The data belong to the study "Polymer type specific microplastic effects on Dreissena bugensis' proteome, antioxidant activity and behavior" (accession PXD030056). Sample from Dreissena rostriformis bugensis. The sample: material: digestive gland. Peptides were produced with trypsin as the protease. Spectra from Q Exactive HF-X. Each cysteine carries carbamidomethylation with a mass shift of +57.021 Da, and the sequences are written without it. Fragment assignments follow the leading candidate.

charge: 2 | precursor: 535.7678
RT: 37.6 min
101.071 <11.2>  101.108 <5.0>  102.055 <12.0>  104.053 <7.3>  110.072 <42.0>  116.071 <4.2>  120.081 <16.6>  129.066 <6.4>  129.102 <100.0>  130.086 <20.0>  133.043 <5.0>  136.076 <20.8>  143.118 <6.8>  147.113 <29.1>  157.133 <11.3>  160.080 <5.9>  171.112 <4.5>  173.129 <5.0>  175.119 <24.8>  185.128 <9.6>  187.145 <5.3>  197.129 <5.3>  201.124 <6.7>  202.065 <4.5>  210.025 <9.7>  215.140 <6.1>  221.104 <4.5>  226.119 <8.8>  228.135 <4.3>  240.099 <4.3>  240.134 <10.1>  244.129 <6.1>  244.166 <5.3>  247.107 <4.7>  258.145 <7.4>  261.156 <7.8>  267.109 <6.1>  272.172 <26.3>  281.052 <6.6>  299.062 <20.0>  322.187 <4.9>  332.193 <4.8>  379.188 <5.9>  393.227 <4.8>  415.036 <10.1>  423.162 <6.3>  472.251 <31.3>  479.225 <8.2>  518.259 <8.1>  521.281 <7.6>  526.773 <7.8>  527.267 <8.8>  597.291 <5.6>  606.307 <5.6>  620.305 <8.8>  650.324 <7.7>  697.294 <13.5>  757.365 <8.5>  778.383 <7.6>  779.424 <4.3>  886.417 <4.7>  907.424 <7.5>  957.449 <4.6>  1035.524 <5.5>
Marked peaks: K immonium (101.108) | E immonium (102.055) | M immonium (104.053) | H immonium (110.072) | y1-H2O (129.102) | y1-NH3 (130.086) | y1 (147.113) | a2 (157.133) | b2 (185.128) | b4++ (226.119) | y2-NH3 (244.129) | y2 (261.156) | y6++ (379.188) | y8++ (479.225) | y5 (620.305) | b6 (697.294) | y6 (757.365) | y7 (886.417) | y8 (957.449)
First choice: IAEHMDINK
How sure: 99%
Could also be: none
Modified residues: none; Molecular formula: C45H75N13O15S; Monoisotopic mass: 1069.5226 Da; Error: -1.5 ppm; Matched intensity: 45%; Bonds covered: 7 of 8; Precursor neutral mass: 1069.521 Da; Cleavage: one end was not made by the enzyme; Residues the ladder does not order: M5-D6